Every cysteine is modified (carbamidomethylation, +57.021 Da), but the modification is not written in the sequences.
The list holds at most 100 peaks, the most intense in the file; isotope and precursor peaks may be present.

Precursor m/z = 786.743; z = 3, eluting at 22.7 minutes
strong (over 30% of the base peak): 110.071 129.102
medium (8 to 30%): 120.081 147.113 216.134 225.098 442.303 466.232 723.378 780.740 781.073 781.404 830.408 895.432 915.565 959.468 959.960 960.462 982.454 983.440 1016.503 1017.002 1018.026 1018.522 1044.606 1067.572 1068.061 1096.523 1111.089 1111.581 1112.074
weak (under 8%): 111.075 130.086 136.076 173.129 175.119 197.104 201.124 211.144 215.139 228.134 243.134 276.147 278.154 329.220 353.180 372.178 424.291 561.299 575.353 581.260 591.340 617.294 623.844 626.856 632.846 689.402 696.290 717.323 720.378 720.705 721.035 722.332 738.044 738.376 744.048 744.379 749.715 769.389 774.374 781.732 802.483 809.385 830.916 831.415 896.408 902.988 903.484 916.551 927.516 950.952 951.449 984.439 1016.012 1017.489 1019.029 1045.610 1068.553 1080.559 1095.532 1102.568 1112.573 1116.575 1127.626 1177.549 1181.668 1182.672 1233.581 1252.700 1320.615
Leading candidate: HSVTEYIFEAHEIIKREEK
ID confidence: confident
PTMs: none | Elemental formula: C106H164N28O33 | Calculated mass: 2357.2016 Da | Intensity explained: 52% | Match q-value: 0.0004 | Organism: Saccharomyces cerevisiae | Order not fixed by the main ion series: T4-E5, F8-E9, R16-E18
Fragment assignments: immonium H at 110.071, immonium H 13C at 111.075, immonium F at 120.081, y1-H2O at 129.102, y1-NH3 at 130.086, immonium Y at 136.076, y1 at 147.113, a2 at 197.104, EI-CO internal at 215.139, b2 at 225.098, EI internal at 243.134, y4 at 561.299, y9++ at 591.340, y10++ at 626.856, y5 at 689.402, b6 at 717.323, b12++ at 722.332, prec-H2O+++ at 780.740, prec-H2O+++ 13C at 781.073, prec-H2O+++ 13C2 at 781.404, prec-H2O+++ 13C3 at 781.732, y6 at 802.483, b7 at 830.408, b7 13C at 831.415, y14++ at 902.988, y14++ 13C at 903.484, y7 at 915.565, b8-H2O at 959.468, y16++ at 1018.026, y16++ 13C at 1018.522, y16++ 13C2 at 1019.029, y8 at 1044.606, y8 13C at 1045.610, y17++ at 1067.572, y18-NH3++ at 1102.568, y18++ at 1111.089, b10 at 1177.549, y9 at 1181.668, y9 13C at 1182.672, y10 at 1252.700
Probably mixed in: LSKLEEINLSHLSSLNDSTMK (3+, m/z 787.08): b2 at 201.124, y2 at 278.154, b3 at 329.220, b4 at 442.303, y4 at 466.232, y5 at 581.260, b8 at 927.516, y9 at 982.454, y10 at 1095.532, b10 at 1127.626

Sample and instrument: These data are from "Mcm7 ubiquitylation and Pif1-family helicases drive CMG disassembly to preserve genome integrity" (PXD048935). Material from Saccharomyces cerevisiae was analysed. The sample: strain: W303 background; material: cell extract immunoprecipitate; time: mid S-phase; extract: IgG immunoprecipitation, gel lane cut into 40 slices. The proteins underwent trypsin digestion. The measurements were made on Orbitrap Exploris 480.